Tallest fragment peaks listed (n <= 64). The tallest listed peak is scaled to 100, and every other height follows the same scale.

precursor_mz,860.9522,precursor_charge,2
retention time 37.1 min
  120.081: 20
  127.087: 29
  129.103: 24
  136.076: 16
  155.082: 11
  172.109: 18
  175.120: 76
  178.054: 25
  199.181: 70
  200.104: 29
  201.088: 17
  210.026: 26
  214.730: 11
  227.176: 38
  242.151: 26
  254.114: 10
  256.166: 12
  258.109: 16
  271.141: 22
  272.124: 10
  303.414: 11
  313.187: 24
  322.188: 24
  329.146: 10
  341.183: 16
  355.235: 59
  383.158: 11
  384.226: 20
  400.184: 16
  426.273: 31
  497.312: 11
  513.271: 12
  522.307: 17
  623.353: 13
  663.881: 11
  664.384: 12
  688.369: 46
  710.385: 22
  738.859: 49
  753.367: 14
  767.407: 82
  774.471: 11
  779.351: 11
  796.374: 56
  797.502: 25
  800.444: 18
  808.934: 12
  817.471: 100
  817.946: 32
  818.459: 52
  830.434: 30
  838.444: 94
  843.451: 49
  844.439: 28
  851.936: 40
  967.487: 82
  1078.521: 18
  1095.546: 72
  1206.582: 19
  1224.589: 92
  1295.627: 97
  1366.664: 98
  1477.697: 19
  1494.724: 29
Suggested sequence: IIQAAEQEAGSTSLFR [secure, 99%]
Calculated mass: 1719.8792 Da | Explained intensity: 66% | Bonds covered: 13 of 15 | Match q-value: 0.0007 | Neutral mass: 1719.890 Da | Residues whose order the peaks leave open: S13-L14
Peaks accounted for: 1366.664 y13, 1295.627 y12, 838.444 y8, 1224.589 y11, 967.487 y9, 767.407 y7, 175.120 y1, 1095.546 y10, 199.181 a2, 355.235 b3, 738.859 y14-H2O 2+, 851.936 prec-H2O 2+, 227.176 b2, 426.273 b4, 200.104 internal QA, 1494.724 y14, 242.151 internal IQ, 313.187 internal IQA, 322.188 y2, 271.141 internal QAA, 710.385 y6, 120.081 immonium F, 384.226 internal IQAA, 1477.697 y14-NH3, 1206.582 y11-H2O, 1078.521 y10-NH3, 172.109 internal QA-CO, 201.088 internal AE, 522.307 y4, 258.109 internal EQ, 400.184 internal QAAE, 623.353 y5, 497.312 b5, 329.146 internal AEQ, 272.124 internal AAE, 254.114 internal AAE-H2O

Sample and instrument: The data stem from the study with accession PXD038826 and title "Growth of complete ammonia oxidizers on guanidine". The sample was taken from Candidatus Nitrospira inopinata. Proteolysis: trypsin. Fragment spectra were generated by HCD and measured on Q Exactive HF.